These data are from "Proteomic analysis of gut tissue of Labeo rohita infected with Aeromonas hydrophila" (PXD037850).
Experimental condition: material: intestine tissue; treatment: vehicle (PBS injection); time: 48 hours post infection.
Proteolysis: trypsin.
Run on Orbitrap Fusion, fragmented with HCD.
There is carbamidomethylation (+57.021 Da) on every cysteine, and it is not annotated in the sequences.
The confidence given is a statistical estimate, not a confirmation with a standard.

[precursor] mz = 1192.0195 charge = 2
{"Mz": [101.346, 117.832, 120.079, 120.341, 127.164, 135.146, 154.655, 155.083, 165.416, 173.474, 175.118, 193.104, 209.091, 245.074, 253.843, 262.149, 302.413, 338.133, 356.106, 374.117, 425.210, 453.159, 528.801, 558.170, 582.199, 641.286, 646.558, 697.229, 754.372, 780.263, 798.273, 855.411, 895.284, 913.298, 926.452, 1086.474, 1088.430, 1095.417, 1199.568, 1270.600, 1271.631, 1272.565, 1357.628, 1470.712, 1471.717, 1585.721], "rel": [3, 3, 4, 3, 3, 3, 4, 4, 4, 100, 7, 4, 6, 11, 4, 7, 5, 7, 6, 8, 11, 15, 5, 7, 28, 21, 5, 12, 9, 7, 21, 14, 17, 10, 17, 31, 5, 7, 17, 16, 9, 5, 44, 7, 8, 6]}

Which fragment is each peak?
mz,ion
175.118,y1
262.149,y2
425.210,y3
641.286,y5
754.372,y6
855.411,y7
926.452,y8
1086.474,y9
1199.568,y10
1270.600,y11
1357.628,y12
1470.712,y13
1585.721,y14
209.091,b2
338.133,b3
453.159,b4
582.199,b5
697.229,b6
798.273,b7
913.298,b8
780.263,b7-H2O
895.284,b8-H2O
1095.417,b10-H2O
245.074,int(ED)
356.106,int(EDE-H2O)
374.117,int(EDE)
1471.717,y13 M+1

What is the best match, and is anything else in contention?
(-17.03)-QPEDEDTDISALCATLSEYSR [0.99]

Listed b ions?
b2, b3, b4, b5, b6, b7 and b8.

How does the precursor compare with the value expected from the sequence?
Computed m/z 1192.0157, giving +3.2 ppm error.

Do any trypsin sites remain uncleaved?
The peptide contains none.

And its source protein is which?
Mucin-2-like protein (ROHU_000990, A0A498P3U5), residues 304 to 324; the same sequence is also encoded elsewhere (other genes: 2).